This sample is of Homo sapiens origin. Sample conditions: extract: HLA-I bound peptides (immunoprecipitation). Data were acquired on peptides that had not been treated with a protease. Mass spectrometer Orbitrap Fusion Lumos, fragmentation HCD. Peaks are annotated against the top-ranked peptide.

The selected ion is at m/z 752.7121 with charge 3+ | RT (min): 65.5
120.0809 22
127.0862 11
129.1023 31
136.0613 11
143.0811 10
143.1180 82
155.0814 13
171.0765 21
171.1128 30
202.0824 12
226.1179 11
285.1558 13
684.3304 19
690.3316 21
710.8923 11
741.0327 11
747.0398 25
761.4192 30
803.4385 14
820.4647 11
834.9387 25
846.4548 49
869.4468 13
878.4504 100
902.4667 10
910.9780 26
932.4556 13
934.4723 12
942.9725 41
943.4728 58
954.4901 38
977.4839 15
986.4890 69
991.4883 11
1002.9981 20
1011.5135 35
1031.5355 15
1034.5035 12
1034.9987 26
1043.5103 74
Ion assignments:
- 820.46: y(7)
- 710.89: y(12)^2
- 761.42: y(13)^2
- 834.94: y(14)^2
- 878.45: y(15)^2
- 942.97: y(16)^2
- 986.49: y(17)^2
- 1043.51: y(18)^2
- 171.11: b(2)
- 285.16: b(3)
- 803.44: y(7)-NH3
- 846.45: y(15)-CH4SO^2
- 869.45: y(15)-H2O^2
- 910.98: y(16)-CH4SO^2
- 954.49: y(17)-CH4SO^2
- 977.48: y(17)-H2O^2
- 1011.51: y(18)-CH4SO^2
- 1034.50: y(18)-H2O^2
- 1035.00: y(18)-NH3^2
- 143.12: a(2)
- 747.04: parent-NH3^3
- 202.08: int. NS
- 120.08: imm F
- 943.47: y(16)^2 13C
Ranked matches:
1) GLNSESM(+15.99)TEETLKRAKEIGF (confidence 0.90)
Modifications: oxidation on M7 | Monoisotopic mass: 2255.1104 Da | Mass error: +1.8 ppm | Explained intensity: 78% | Cleavages seen: 8 of 19 | From protein: Carbamoyl-phosphate synthase [ammonia], mitochondrial (CPS1, P31327) | Organism: Homo sapiens | Residues the ladder does not order: G1-L2, E9-K13, R14-F20